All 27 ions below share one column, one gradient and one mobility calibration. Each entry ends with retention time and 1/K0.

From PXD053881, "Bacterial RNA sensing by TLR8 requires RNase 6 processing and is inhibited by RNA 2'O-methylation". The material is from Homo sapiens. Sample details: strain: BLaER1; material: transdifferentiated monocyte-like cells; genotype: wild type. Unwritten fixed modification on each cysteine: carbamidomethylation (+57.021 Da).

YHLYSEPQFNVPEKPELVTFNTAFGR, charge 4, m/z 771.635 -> 1/K0 0.907, RT 78.0 min
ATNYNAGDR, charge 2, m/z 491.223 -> 1/K0 0.791, RT 4.5 min
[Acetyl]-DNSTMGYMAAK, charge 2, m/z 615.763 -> 1/K0 0.911, RT 30.7 min
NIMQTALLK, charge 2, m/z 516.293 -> 1/K0 0.863, RT 45.7 min
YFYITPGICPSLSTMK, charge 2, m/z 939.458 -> 1/K0 1.130, RT 78.9 min
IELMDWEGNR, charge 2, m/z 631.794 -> 1/K0 0.918, RT 40.6 min
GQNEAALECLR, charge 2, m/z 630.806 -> 1/K0 0.922, RT 29.7 min
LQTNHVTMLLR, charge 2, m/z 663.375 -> 1/K0 0.986, RT 37.7 min
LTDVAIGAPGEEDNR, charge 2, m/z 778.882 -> 1/K0 1.004, RT 37.1 min
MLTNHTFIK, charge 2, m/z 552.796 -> 1/K0 0.896, RT 23.5 min
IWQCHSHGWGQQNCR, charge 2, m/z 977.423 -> 1/K0 1.133, RT 13.5 min
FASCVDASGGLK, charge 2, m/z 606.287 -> 1/K0 0.900, RT 28.1 min
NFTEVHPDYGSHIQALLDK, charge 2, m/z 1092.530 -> 1/K0 1.267, RT 63.2 min
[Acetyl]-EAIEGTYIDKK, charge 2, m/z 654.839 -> 1/K0 0.953, RT 29.8 min
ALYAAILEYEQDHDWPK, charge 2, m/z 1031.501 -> 1/K0 1.293, RT 78.3 min
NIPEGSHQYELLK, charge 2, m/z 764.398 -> 1/K0 1.050, RT 34.3 min
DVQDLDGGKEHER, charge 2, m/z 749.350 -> 1/K0 1.002, RT 7.6 min
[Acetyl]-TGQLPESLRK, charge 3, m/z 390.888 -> 1/K0 0.722, RT 6.1 min
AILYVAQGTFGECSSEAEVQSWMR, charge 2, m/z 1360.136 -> 1/K0 1.368, RT 83.6 min
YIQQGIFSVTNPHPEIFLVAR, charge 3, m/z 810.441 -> 1/K0 1.017, RT 82.5 min
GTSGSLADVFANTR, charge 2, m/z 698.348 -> 1/K0 0.976, RT 57.2 min
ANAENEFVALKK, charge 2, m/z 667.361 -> 1/K0 0.959, RT 26.5 min
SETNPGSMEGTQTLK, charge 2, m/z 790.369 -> 1/K0 1.010, RT 21.6 min
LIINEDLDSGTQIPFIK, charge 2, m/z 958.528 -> 1/K0 1.150, RT 83.7 min
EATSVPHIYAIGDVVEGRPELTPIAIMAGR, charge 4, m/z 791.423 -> 1/K0 1.055, RT 84.4 min
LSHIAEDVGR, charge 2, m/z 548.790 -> 1/K0 0.866, RT 12.4 min
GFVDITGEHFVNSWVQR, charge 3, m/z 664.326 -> 1/K0 0.854, RT 76.4 min